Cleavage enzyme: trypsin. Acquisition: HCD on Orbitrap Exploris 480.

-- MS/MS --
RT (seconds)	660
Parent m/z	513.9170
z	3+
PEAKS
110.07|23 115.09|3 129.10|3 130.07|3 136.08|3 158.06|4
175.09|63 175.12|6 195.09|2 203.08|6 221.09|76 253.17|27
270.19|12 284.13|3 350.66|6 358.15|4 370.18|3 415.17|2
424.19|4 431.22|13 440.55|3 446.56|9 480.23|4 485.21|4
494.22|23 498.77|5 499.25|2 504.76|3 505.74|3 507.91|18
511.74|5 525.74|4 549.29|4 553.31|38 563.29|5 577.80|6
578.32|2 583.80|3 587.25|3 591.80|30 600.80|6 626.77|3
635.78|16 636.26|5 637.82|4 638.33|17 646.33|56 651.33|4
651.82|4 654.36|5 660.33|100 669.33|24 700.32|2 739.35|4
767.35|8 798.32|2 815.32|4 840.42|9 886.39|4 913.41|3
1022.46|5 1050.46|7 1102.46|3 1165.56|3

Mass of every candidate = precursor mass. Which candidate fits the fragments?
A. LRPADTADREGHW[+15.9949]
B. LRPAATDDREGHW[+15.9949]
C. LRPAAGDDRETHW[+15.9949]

The answer is A. The b and y ions that match come to 18 for A, 14 for B and 8 for C.

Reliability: 90%
Assigned peaks:
221.09 y1 +W[+15.9949]
358.15 y2 +H
415.17 y3 +G
700.32 y5 +RE
350.66 y5²⁺
886.39 y7 +AD
494.22 y8²⁺ +T
1102.46 y9 +D
587.25 y10²⁺ +A
635.78 y11²⁺ +P
424.19 y11³⁺
270.19 b2 +LR
553.31 b5 +PAD
654.36 b6 +T
840.42 b8 +AD
498.77 b9²⁺ +R
563.29 b10²⁺ +E
591.80 b11²⁺ +G
660.33 b12²⁺ +H
203.08 y1-H2O
798.32 y6-NH3
485.21 y8-H2O²⁺
626.77 y11-H2O²⁺
253.17 b2-NH3
175.12 b3-H2O²⁺
1165.56 b11-NH3
651.33 b12-H2O²⁺
651.82 b12-NH3²⁺
507.91 prec-H2O³⁺
195.09 internal GH
284.13 internal PAD
480.23 internal REGH
110.07 imm(H)